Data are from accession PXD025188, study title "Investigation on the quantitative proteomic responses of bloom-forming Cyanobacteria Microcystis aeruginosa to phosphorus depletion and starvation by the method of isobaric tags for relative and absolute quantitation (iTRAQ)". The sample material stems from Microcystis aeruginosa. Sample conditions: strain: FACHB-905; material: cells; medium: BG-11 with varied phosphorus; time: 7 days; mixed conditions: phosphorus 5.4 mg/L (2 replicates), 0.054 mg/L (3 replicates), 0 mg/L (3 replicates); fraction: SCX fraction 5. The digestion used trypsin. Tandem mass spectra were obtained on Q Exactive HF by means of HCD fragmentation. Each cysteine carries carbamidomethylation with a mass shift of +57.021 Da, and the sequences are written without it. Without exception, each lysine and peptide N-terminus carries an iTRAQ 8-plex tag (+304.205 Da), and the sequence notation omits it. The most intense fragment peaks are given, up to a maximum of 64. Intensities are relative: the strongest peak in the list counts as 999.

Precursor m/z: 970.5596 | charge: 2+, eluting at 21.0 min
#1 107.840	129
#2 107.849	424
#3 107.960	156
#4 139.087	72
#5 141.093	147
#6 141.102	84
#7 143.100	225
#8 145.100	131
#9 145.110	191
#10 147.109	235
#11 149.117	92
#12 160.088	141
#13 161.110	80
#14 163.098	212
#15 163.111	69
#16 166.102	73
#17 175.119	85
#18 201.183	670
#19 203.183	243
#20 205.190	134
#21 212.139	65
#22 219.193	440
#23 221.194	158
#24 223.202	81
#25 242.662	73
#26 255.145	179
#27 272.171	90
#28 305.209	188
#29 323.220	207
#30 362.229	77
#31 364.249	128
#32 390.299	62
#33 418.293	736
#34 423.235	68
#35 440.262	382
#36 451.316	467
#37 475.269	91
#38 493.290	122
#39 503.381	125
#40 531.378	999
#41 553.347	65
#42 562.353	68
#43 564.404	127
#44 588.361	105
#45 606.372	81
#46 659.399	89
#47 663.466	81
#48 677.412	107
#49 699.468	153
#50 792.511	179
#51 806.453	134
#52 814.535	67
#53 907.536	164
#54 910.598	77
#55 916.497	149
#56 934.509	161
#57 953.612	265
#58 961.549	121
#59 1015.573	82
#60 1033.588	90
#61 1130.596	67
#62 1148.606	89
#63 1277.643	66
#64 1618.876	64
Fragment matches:
451.316	y1
564.404	y2
663.466	y3
792.511	y4
907.536	y5
493.290	b2
606.372	b3
677.412	b4
806.453	b5
934.509	b6
1033.588	b7
1148.606	b8
1277.643	b9
588.361	b3-H2O
659.399	b4-H2O
916.497	b6-H2O
1015.573	b7-H2O
1130.596	b8-H2O
364.249	a1
961.549	parent-H2O 2+
305.209	cleaved tag
Best hit: STIAEQVN(+0.98)EVLK, 99%
Modified residues: deamidation on N8; Formula: C71[13C]14H146N20[15N]2O28; Calculated monoisotopic mass: 1939.1087 Da; Precursor error: -2.1 ppm; Matched intensity: 25%; Bond coverage: 10 of 11; From protein: Glyceraldehyde-3-phosphate dehydrogenase (MAE_25030, B0JHH3); Location: 253-264; Observed mass: 1939.105 Da; Stretches of unproven order: S1-T2